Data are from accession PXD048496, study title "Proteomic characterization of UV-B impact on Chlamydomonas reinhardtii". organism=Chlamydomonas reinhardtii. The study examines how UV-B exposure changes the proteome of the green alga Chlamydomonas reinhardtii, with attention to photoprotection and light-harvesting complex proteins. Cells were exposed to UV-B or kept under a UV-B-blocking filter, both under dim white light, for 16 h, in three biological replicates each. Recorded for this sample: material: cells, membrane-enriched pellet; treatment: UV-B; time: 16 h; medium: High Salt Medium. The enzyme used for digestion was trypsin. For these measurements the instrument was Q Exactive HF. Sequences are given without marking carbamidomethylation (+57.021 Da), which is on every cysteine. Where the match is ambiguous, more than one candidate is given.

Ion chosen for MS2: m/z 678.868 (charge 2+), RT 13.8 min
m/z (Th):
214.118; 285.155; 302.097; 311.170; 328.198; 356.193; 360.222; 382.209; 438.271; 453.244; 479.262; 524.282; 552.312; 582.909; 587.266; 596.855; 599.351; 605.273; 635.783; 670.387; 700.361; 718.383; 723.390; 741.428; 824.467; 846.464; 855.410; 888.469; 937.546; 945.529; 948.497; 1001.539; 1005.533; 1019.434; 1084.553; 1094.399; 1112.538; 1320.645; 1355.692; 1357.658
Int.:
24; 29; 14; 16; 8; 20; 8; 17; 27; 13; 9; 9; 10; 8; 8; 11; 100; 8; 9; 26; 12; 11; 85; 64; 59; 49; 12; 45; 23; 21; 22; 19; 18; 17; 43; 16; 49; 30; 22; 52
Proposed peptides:
#1 AAAAAIM[+15.9949]AAPAAAAAK (99%)
Modifications: oxidation on M7; Formula: C58H101N17O18S; Monoisotopic mass: 1355.7231 Da; Cleavages seen: 7 of 15; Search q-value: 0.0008; Protein: hexokinase (CHLRE_02g117500v5, A8JGU7); Protein positions: 599-614; Taxon: Chlamydomonas reinhardtii; Observed mass: 1355.721 Da; Stretches of unproven order: I6-M7, P10-A12, A13-K16
Labelled peaks: b3 214.118, b4 285.155, int AAPA 311.170, a5 328.198, b5 356.193, y4 360.222, int PAAAA 382.209, int PAAAAA 453.244, b7-CH4SO 552.312, y7 599.351, y8 670.387, y9 741.428, y10-CH4SO 824.467, y11-CH4SO 937.546, y11 1001.539